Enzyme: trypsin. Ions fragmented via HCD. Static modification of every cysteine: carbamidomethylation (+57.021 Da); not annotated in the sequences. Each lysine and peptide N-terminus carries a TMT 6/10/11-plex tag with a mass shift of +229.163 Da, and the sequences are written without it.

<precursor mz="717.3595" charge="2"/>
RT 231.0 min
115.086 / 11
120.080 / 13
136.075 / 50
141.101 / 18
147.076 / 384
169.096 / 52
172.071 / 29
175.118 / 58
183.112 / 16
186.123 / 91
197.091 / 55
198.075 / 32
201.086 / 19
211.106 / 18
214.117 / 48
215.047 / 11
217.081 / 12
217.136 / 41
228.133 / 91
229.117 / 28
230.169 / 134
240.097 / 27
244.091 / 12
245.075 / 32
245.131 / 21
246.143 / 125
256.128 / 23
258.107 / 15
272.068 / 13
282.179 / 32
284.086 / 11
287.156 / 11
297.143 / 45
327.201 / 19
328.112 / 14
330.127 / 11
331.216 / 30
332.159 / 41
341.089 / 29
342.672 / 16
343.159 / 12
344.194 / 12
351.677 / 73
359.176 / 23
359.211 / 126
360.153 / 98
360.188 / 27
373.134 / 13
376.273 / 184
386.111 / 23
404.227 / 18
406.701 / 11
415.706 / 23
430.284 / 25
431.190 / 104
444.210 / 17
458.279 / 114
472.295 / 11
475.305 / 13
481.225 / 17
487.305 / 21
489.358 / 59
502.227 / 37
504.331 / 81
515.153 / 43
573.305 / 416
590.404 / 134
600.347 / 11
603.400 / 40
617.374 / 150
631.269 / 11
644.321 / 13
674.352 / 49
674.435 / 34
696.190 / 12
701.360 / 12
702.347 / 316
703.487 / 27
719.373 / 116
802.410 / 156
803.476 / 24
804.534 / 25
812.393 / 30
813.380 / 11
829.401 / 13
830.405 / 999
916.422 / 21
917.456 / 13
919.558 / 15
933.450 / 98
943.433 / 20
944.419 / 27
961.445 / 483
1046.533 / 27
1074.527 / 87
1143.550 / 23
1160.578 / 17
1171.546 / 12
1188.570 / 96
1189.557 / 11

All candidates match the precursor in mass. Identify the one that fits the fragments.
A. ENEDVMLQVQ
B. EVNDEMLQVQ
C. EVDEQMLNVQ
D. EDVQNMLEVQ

Selected: C, EVDEQMLNVQ. Matched b and y ions by option: 4 for A, 5 for B, 11 for C and 6 for D.

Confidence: very strong
Interpreted peaks: y(1)+ at 147.076, y(2)+ at 246.143, y(3)+ at 360.188, b(1)+ at 359.211, b(2)+ at 458.279, b(3)+ at 573.305, b(4)+ at 702.347, b(5)+ at 830.405, b(6)+ at 961.445, b(7)+ at 1074.527, b(8)+ at 1188.570, y(2)-H2O+ at 228.133, y(2)-NH3+ at 229.117, y(3)-NH3+ at 343.159, b(5)-H2O+ at 812.393, b(5)-NH3+ at 813.380, b(6)-H2O+ at 943.433, b(6)-NH3+ at 944.419, b(8)-NH3+ at 1171.546, a(1)+ at 331.216, a(2)+ at 430.284, a(4)+ at 674.352, a(5)+ at 802.410, a(6)+ at 933.450, a(7)+ at 1046.533, a(8)+ at 1160.578, NV-CO internal at 186.123, NV internal at 214.117, DE-CO internal at 217.081, ML-CO internal at 217.136, EQ-H2O internal at 240.097, DE internal at 245.075, ML internal at 245.131, EQ internal at 258.107, LNV internal at 327.201, MLN internal at 359.176, DEQ internal at 373.134, EQML internal at 502.227, intact tag at 230.169